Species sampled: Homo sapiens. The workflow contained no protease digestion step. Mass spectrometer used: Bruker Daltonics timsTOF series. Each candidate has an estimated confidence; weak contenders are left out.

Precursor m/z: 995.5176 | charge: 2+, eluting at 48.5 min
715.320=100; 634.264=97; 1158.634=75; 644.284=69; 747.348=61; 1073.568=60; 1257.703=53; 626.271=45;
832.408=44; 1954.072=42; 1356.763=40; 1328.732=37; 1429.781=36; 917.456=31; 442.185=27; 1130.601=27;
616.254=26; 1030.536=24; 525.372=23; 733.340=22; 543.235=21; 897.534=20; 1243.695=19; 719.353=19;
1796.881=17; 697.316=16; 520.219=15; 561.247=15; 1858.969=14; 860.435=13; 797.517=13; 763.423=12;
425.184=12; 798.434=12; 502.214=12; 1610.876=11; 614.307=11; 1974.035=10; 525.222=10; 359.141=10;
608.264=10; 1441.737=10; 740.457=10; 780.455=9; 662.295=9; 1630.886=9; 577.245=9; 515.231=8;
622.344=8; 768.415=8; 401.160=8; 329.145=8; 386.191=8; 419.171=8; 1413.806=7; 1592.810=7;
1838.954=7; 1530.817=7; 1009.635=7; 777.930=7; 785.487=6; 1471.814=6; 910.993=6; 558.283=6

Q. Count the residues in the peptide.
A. The peptide is 21 residues long.

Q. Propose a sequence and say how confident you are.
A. (ac)-ASGTTTTAVKIGIIGGTGLDD, 99%

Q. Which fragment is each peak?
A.
- 715.320: b8-H2O
- 634.264: y7
- 1158.634: y12
- 644.284: b7-H2O
- 747.348: y8
- 1073.568: b11
- 1257.703: y13
- 832.408: b9
- 1356.763: b14
- 1328.732: y14
- 1429.781: y15
- 917.456: y10
- 442.185: b5-H2O
- 1130.601: b12
- 616.254: y7-H2O
- 1030.536: y11
- 733.340: b8
- 543.235: b6-H2O
- 1243.695: b13
- 520.219: y5
- 561.247: b6
- 1858.969: y20-H2O
- 860.435: y9
- 502.214: y5-H2O
- 1610.876: b18-H2O
- 662.295: b7
- 577.245: y6
- 622.344: b13(2+)
- 401.160: y4-H2O
- 419.171: y4
- 1413.806: b15
- 1838.954: b20-H2O
- 1530.817: y16
- 777.930: b17-NH3(2+)

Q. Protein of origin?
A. S-methyl-5'-thioadenosine phosphorylase (MTAP, Q13126), residues 2 to 22.